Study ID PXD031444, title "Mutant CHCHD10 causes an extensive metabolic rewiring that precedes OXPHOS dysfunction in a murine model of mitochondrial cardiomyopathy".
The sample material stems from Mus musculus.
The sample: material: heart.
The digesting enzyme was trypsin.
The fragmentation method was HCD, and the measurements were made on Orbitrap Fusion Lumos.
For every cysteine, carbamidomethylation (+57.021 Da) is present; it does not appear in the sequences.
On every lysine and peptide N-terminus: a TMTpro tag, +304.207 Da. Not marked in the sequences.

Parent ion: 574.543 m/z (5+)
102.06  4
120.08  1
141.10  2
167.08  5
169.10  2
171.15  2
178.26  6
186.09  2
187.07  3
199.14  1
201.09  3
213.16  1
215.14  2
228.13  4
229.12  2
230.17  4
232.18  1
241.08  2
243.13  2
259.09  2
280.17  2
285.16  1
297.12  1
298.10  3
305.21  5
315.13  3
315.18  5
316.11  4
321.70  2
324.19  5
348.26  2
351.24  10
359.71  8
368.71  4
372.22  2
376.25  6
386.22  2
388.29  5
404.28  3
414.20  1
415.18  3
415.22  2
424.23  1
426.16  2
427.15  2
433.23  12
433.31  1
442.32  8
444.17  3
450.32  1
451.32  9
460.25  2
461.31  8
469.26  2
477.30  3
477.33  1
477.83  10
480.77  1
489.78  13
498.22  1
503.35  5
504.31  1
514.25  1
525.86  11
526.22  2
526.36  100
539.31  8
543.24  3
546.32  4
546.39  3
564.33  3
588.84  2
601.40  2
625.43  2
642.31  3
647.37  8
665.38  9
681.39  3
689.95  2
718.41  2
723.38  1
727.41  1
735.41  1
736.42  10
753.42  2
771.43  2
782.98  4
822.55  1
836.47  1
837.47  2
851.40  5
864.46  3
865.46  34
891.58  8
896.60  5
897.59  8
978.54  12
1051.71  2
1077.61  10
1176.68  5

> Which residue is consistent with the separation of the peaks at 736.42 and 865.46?
Here the gap is 129.04, a match for glutamate (E) with its residue mass of 129.04.

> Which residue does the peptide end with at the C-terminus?
Lysine, i.e. K.

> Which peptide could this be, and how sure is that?
ATSTAELVVQGEEVVPAKK, probability 99%

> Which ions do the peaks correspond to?
451.32: y(1), 442.32: y(2)(2+), 477.83: y(3)(2+), 1051.71: y(4), 526.36: y(4)(2+), 351.24: y(4)(3+), 625.43: y(6)(2+), 689.95: y(7)(2+), 782.98: y(9)(2+), 376.25: b(1), 477.30: b(2), 564.33: b(3), 665.38: b(4), 736.42: b(5), 865.46: b(6), 978.54: b(7), 1077.61: b(8), 1176.68: b(9), 433.31: y(1)-H2O, 546.32: b(3)-H2O, 647.37: b(4)-H2O, 718.41: b(5)-H2O, 348.26: a(1), 837.47: a(6), 141.10: int(PA-CO), 169.10: int(PA), 171.15: int(VV-CO), 186.09: int(QG), 187.07: int(GE), 199.14: int(VV), 201.09: int(AE), 213.16: int(LV), 215.14: int(EL-CO), 228.13: int(VQ), 229.12: int(EV), 241.08: int(EE-H2O), 243.13: int(EL), 259.09: int(EE), 285.16: int(VQG), 297.12: int(QGE-H2O), 298.10: int(GEE-H2O), 315.13: int(QGE), 316.11: int(GEE), 414.20: int(VQGE), 415.18: int(GEEV), 444.17: int(QGEE), 601.40: int(PAK), 102.06: E immonium, 305.21: whole tag

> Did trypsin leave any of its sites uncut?
1 left uncut: after K18.